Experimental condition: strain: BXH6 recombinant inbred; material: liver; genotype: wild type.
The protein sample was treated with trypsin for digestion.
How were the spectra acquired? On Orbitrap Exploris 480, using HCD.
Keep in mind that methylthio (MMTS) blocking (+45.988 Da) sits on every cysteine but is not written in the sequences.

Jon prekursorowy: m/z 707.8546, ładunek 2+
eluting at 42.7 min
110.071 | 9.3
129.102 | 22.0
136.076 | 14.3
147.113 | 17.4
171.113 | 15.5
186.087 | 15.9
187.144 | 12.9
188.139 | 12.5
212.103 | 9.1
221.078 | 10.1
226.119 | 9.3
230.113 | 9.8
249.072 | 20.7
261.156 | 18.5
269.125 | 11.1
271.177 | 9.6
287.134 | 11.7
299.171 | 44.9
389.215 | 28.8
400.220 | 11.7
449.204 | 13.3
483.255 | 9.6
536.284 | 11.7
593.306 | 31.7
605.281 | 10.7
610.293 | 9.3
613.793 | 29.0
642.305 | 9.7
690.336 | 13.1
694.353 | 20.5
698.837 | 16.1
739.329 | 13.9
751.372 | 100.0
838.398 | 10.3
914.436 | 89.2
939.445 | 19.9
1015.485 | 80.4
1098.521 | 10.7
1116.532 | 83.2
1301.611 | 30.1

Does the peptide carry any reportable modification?
None to report.

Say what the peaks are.
y1: 147.113
y2: 261.156
y4: 389.215
y5: 536.284
y6: 593.306
y7: 694.353
y8: 751.372
y9: 914.436
y10: 1015.485
y11: 1116.532
y13: 1301.611
b2: 171.113
b3: 299.171
b4: 400.220
y1-H2O: 129.102
y9-NH3++: 449.204
y11-H2O: 1098.521
y12-H2O++: 613.793
y13-H2O++: 642.305
b5-H2O: 483.255
a3: 271.177
internal GQ: 186.087
internal QT-H2O: 212.103
internal QT: 230.113
internal GQT-H2O: 269.125
internal GQT: 287.134
imm Y: 136.076

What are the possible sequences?
IGQTTYGTGFGANK (99%)

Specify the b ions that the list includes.
b2, b3 and b4.

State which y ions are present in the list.
y1, y2, y4, y5, y6, y7, y8, y9, y10, y11 and y13.

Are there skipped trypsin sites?
Zero.